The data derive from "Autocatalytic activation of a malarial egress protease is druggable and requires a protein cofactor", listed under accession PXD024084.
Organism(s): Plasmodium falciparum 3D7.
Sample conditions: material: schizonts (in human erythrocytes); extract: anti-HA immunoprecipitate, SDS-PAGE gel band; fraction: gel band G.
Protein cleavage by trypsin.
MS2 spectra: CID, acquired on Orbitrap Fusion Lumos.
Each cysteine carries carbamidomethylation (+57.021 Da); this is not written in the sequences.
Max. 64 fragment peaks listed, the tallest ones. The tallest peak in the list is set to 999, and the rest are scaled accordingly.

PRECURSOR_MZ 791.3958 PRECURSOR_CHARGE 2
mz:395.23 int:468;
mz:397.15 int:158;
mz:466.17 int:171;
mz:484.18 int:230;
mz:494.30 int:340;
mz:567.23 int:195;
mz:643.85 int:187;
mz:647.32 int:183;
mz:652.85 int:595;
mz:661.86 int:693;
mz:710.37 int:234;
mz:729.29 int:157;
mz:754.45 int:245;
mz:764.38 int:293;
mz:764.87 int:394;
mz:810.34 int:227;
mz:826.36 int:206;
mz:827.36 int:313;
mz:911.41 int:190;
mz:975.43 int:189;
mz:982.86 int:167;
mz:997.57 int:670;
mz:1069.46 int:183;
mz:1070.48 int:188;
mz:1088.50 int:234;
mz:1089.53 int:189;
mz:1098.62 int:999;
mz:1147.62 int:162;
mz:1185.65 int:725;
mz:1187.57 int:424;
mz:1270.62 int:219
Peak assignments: [(395.23, "y(3)"), (397.15, "b(4)"), (466.17, "b(5)-H2O"), (484.18, "b(5)"), (494.30, "y(4)"), (567.23, "b(6)-H2O"), (652.85, "y(12)-H2O^2"), (661.86, "y(12)^2"), (710.37, "y(13)-H2O^2"), (729.29, "b(8)"), (754.45, "y(6)"), (810.34, "b(9)-H2O"), (975.43, "b(10)"), (997.57, "y(9)"), (1070.48, "b(11)-H2O"), (1088.50, "b(11)"), (1098.62, "y(10)"), (1185.65, "y(11)"), (1187.57, "b(12)"), (1270.62, "b(13)-H2O")]
Proposed peptide: GSDHSTGSVFIVTFK (confidence 99%)
PTMs: none | Precursor error: -4.1 ppm | Matched intensity: 75% | Bonds covered: 9 of 14 | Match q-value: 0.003 | Protein: DNA/RNA-binding protein ALBA4 (ALBA4, A0A5K1K8Y8) | Species: Plasmodium falciparum | Measured neutral mass: 1580.777 Da | Order not shown by the fragments: G1-D3, G7-S8, T13-K15